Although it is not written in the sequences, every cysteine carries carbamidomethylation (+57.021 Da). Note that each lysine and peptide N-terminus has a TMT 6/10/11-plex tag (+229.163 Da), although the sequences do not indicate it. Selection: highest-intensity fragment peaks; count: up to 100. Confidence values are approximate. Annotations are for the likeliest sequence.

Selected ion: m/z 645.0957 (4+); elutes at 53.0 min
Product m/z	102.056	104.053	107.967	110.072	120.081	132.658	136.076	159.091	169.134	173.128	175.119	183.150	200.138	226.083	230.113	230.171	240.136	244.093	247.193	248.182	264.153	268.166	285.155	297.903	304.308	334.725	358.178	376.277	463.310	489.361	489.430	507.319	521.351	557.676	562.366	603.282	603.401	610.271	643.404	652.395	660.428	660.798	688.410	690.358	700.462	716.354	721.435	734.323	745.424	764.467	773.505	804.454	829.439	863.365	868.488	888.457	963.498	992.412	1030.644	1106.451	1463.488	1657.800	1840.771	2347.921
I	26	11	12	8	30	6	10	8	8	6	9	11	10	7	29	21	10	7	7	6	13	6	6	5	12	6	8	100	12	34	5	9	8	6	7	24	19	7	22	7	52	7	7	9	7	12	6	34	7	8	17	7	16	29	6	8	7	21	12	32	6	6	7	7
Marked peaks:
102.056 imm. E
104.053 imm. M
226.083 int EN-H2O
230.113 int TQ
230.171 intact tag
244.093 int EN
285.155 int QVG
376.277 y1
489.361 y2
507.319 y8-NH3 2+
603.282 b3
603.401 y3
643.404 y4-NH3
660.428 y4
734.323 b4
773.505 y5
863.365 b5
992.412 b6
1030.644 y8
1106.451 b7
Best match: EDEMEENLTQVGSILGNLK (prob. 0.99)
Modified residues: only the fixed ones
Chemical formula: C104[13C]8H187N25[15N]2O39S
Intensity explained: 58%
Bond coverage: 11 of 18
Species: Rattus norvegicus
Neutral mass: 2576.354 Da

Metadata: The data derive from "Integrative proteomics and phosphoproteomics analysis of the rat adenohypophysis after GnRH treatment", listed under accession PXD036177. Source organism: Rattus norvegicus. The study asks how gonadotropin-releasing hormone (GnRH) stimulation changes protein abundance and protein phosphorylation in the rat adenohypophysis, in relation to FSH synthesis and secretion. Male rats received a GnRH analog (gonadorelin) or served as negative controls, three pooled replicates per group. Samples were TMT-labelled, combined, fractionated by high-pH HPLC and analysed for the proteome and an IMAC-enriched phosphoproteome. Experimental condition: material: adenohypophysis; multiplexed conditions: negative control and GnRH (gonadorelin) treated. The proteins had been digested by trypsin. Fragmentation by HCD; spectra measured on Q Exactive HF.